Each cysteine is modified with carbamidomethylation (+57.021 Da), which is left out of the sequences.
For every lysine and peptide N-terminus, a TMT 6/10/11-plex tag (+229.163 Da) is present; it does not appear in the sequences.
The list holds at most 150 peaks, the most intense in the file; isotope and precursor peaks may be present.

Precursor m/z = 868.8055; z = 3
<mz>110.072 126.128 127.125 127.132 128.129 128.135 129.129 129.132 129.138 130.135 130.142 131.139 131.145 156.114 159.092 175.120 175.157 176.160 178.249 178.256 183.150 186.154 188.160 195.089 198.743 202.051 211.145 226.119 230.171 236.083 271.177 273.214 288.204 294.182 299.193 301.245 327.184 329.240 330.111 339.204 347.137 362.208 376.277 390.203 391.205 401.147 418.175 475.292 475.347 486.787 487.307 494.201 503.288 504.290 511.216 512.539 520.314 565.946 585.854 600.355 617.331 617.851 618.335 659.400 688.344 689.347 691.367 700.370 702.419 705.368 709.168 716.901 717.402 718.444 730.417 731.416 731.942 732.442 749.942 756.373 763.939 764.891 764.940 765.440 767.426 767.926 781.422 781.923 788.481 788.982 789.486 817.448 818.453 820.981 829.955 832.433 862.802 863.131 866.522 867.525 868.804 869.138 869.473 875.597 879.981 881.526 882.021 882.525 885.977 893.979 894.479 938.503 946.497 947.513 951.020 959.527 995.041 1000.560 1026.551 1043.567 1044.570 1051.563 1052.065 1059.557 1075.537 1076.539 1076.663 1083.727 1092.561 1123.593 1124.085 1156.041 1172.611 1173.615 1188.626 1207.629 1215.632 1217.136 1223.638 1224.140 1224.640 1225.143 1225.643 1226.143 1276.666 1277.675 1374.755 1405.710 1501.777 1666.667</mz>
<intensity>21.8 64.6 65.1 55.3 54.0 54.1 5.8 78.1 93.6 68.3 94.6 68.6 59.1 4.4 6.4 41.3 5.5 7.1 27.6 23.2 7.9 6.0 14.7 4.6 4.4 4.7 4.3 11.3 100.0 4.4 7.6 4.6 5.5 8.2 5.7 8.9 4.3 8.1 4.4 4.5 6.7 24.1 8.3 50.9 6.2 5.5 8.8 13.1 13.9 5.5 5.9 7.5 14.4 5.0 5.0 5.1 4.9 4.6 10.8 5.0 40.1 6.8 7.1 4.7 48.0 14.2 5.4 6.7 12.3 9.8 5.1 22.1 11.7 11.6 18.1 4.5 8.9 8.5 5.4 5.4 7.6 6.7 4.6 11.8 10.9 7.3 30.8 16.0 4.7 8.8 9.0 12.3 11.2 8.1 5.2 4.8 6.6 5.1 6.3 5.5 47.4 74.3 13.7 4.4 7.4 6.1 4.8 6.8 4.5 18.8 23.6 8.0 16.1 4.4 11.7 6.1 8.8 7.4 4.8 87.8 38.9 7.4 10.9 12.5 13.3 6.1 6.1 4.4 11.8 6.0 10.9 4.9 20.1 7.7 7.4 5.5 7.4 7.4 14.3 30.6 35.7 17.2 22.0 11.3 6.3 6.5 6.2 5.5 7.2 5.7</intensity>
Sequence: CINLSEEKEPQIW[+31.9898]QAIR
Conf.: probable
Mods: dioxidation on W13
Formula: C108[13C]8H188N28[15N]2O35S
Theoretical neutral mass: 2603.3783 Da
Precursor error: +6.3 ppm
Backbone bonds with an ion: 16 of 16
Protein's organism: Desulfitobacterium hafniense
Precursor neutral mass: 2603.395 Da
Residues the ladder does not order: none
Assignments: 126.128 [tag reporter], 127.125 [tag reporter], 127.132 [tag reporter], 128.129 [tag reporter], 128.135 [tag reporter], 129.129 [tag reporter], 129.132 [tag reporter], 129.138 [tag reporter], 130.135 [tag reporter], 130.142 [tag reporter], 131.139 [tag reporter], 131.145 [tag reporter], 159.092 [Imm-W], 175.120 [y1], 226.119 [int. PQ], 230.171 [intact tag], 271.177 [y2-NH3], 288.204 [y2], 339.204 [int. PQI], 347.137 [int. W[+31.9898]Q], 362.208 [a1], 390.203 [b1], 391.205 [b1 13C], 418.175 [int. W[+31.9898]QA], 475.292 [a2], 487.307 [int. EK], 503.288 [b2], 504.290 [b2 13C], 617.331 [b3], 618.335 [b3 13C], 688.344 [y5-NH3], 689.347 [y5-NH3 13C], 702.419 [a4], 705.368 [y5], 716.901 [b8^2], 717.402 [b8^2 13C], 730.417 [b4], 731.416 [b4 13C], 756.373 [int. PQIW[+31.9898]QA], 765.440 [y10^2], 781.422 [b9^2], 781.923 [b9^2 13C], 817.448 [b5], 818.453 [b5 13C], 829.955 [b10^2], 862.802 [p-H2O^3], 863.131 [p-H2O^3 13C], 868.804 [p^3], 869.138 [p^3 13C], 869.473 [p^3 13C2], 885.977 [y12-NH3^2], 893.979 [b11^2], 894.479 [y12^2], 946.497 [b6], 1026.551 [y8-NH3], 1043.567 [y8], 1044.570 [y8 13C], 1051.563 [y15^2], 1052.065 [y15^2 13C], 1059.557 [b13^2], 1075.537 [b7], 1076.539 [b7 13C], 1123.593 [b14^2], 1124.085 [b14^2 13C], 1172.611 [y9], 1173.615 [y9 13C]

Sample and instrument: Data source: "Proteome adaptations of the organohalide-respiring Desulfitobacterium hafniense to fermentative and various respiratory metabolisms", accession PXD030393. Sample organism: Desulfitobacterium hafniense DCB-2. Conditions of this sample: strain: DCB-2; material: cells; extract: OFF-Gel peptide fraction; fraction: 03. Enzymatic digestion was performed using trypsin. MS/MS on Orbitrap Fusion Lumos, fragmentation by HCD.